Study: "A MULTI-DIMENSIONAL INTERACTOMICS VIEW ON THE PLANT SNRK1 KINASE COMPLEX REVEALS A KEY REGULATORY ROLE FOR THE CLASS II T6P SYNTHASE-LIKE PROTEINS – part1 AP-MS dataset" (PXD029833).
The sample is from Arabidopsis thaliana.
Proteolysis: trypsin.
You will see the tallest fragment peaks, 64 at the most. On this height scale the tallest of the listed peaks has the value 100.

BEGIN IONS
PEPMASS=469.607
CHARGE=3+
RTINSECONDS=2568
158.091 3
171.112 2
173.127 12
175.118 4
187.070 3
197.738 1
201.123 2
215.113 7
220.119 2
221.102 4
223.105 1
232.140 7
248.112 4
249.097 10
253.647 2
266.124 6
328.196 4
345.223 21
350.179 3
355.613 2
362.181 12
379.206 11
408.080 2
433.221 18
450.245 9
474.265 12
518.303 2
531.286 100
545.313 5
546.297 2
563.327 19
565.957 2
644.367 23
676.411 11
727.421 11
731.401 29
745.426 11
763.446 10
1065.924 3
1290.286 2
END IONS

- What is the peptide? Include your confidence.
  QHLALLSLGEIGR
Estimated probability: 99%

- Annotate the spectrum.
  158.091: y1-NH3, 171.112: LG internal, 173.127: LS-CO internal, 175.118: y1, 187.070: GE internal, 201.123: LS internal, 215.113: y2-NH3, 232.140: y2, 248.112: b2-H2O, 249.097: b2-NH3, 266.124: b2, 328.196: y3-NH3, 345.223: y3, 362.181: b3-NH3, 379.206: b3, 433.221: b4-NH3, 450.245: b4, 474.265: y4, 531.286: y5, 545.313: b5-H2O, 546.297: b5-NH3, 563.327: b5, 644.367: y6, 676.411: b6, 731.401: y7, 745.426: b7-H2O, 763.446: b7

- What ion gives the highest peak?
  What appears at m/z 531.286 is y5, namely the last 5 residues (GEIGR), charge 1+.

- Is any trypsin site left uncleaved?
  No.